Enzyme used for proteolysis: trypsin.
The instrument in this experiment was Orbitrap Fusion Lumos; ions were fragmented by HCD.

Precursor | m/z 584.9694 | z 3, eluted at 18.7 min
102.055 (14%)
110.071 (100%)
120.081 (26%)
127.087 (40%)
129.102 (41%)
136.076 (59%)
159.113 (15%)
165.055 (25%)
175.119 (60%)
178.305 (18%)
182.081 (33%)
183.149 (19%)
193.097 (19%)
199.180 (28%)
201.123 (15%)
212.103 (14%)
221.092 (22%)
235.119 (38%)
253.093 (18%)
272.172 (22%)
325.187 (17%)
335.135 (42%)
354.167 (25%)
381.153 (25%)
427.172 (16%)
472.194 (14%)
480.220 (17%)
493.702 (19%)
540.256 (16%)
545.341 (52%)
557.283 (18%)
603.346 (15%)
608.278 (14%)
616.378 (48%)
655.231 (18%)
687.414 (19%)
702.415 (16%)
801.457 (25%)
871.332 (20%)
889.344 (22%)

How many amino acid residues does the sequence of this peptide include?
A total of 17 residues.

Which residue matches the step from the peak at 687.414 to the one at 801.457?
A residue mass of 114.043, that of asparagine (N), matches the observed gap of 114.043.

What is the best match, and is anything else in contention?
NEHVQTATANAASAVIR
Reliability: almost certain, 99%
Alternatives: n/a

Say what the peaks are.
{"175.119": "y1", "545.341": "y5", "616.378": "y6", "687.414": "y7", "801.457": "y8", "381.153": "b3", "480.220": "b4", "608.278": "b5", "102.055": "E immonium", "110.071": "H immonium"}

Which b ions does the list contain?
b3, b4 and b5.

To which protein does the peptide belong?
Secretory carrier-associated membrane protein (O3P69_006609, A0AAW0U453), residues 331 to 347.

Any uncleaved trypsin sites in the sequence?
None present.

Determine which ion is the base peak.
Assignment for m/z 110.071: H immonium, i.e. the immonium ion of histidine.